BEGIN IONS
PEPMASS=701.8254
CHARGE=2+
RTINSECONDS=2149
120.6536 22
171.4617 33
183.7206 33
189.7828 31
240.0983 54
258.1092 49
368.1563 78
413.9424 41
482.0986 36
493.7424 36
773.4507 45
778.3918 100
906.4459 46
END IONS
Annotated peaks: 778.3918 (y7) | 906.4459 (y8 +Q) | 240.0983 (b2 +(-17.03)-QQ) | 368.1563 (b3 +Q) | 258.1092 (internal QE)
Best match: (-17.03)-QQQEQSTTLDNK
Estimated confidence: very likely, 90%
Modifications: cyclisation to pyroglutamate on the N-terminus | Chemical formula: C56H91N17O25 | Intensity explained: 54% | Stretches of unproven order: Q1-Q2, S6-K12

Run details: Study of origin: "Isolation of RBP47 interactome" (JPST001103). The origin of the sample is Arabidopsis thaliana. Experimental condition: material: leaf; extract: anti-GFP immunoprecipitate, on-bead tryptic digest. Proteins were subjected to digestion with trypsin. Instrument for these spectra: LTQ Orbitrap.